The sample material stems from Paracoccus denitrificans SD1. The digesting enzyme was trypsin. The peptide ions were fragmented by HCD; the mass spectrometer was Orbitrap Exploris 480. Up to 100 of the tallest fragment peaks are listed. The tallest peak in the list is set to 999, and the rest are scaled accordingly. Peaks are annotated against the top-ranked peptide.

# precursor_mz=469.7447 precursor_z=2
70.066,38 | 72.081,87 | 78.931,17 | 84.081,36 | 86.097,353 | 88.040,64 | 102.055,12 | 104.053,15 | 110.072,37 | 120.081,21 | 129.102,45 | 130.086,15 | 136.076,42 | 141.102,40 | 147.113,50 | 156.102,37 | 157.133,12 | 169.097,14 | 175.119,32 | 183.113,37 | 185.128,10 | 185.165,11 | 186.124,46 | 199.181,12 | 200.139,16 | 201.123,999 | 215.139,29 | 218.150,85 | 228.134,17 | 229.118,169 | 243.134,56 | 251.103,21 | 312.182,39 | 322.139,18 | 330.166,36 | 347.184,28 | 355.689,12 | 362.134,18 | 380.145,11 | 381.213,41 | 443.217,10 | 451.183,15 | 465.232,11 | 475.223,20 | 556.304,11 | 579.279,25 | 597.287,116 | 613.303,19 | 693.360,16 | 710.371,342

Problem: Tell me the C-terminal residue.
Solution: K, lysine.

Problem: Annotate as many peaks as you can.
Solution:
147.113  y1
218.150  y2
381.213  y3
597.287  y5
710.371  y6
355.689  y6 2+
229.118  b2
129.102  y1-H2O
130.086  y1-NH3
200.139  y2-H2O
579.279  y5-H2O
88.040  a1
201.123  a2
215.139  LE-CO internal
243.134  LE internal
251.103  SY internal
322.139  SYA internal
330.166  LES internal
362.134  ESY-H2O internal
380.145  ESY internal
451.183  ESYA internal
84.081  imm(K-NH3)
86.097  imm(L/I)
102.055  imm(E)
136.076  imm(Y)

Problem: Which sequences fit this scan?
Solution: DILESYAK (confidence 0.99)

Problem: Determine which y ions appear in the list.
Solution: y1, y2, y3, y5 and y6.